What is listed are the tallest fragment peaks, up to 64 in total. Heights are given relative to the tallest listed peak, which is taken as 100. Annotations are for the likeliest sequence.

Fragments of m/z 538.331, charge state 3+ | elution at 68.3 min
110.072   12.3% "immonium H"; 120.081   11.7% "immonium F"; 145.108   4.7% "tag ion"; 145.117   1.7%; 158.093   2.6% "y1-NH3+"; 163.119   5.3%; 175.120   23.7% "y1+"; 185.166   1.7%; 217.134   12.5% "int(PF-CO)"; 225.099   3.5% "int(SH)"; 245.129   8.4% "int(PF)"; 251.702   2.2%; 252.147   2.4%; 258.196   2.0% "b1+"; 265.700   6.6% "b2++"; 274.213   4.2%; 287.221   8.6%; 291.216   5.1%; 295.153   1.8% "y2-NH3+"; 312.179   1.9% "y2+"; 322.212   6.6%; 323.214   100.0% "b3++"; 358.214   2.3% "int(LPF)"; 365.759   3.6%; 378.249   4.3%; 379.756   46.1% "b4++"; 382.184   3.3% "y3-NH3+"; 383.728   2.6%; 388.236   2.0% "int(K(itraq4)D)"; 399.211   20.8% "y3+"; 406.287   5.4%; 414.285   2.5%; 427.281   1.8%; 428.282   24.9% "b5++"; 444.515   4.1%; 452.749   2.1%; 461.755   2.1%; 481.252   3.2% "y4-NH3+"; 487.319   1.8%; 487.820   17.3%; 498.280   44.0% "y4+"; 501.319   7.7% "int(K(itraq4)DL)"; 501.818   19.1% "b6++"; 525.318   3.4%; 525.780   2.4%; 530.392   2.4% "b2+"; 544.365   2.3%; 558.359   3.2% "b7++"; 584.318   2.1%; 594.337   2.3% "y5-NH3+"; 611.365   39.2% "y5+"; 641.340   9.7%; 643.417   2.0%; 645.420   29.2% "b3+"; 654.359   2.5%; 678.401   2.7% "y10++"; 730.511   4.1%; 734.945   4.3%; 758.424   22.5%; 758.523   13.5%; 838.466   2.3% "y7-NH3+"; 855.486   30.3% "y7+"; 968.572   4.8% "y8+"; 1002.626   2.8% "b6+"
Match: (itraq4)-LK(itraq4)DLPFIVSHR, firm, 99%
Mods: an iTRAQ 4-plex tag on the N-terminus and an iTRAQ 4-plex tag on K2; Calculated mass: 1611.9704 Da; Source protein: Tripeptidyl-peptidase 2 (TPP2, P29144); Measured neutral mass: 1611.971 Da; Order not shown by the fragments: none

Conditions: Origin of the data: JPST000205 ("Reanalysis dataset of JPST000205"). This one is from Homo sapiens. Quantitative proteomics comparing a metastatic clone of the colorectal cancer cell line HCT116 with its non-metastatic parent clone. Samples were iTRAQ 4-plex labelled (metastatic: 116/117. The sample: strain: HCT116; material: cells; health: colorectal cancer; itraq mix: metastatic clone (116, 117) vs non-metastatic parent clone (114, 115). Peptides were generated by digestion with trypsin. Instrument | LTQ Orbitrap Velos.